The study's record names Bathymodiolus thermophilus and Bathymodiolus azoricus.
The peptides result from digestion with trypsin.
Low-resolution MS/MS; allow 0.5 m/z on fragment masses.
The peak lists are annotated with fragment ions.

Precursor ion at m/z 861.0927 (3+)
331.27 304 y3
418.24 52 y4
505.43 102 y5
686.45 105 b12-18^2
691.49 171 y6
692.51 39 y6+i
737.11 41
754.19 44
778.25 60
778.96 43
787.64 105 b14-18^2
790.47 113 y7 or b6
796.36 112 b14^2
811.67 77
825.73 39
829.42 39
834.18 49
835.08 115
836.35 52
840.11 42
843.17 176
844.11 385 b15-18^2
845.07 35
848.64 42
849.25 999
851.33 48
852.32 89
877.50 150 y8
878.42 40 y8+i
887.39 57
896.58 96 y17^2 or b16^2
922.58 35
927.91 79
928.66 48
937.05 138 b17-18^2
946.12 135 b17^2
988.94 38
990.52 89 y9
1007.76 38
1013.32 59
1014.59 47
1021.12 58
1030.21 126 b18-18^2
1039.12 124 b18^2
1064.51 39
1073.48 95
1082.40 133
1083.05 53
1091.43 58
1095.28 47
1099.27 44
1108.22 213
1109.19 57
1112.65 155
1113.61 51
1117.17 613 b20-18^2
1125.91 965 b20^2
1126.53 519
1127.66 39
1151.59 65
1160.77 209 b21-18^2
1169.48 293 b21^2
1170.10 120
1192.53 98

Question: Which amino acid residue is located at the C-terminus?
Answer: Lysine [K].

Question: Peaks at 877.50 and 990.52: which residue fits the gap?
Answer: A difference of 113.02 is observed; it matches leucine or isoleucine (L/I), residue mass 113.08.

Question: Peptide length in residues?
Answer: 23 amino acid residues.

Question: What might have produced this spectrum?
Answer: IDNHYFPNTSTVTTLSVWSSSPK (confident)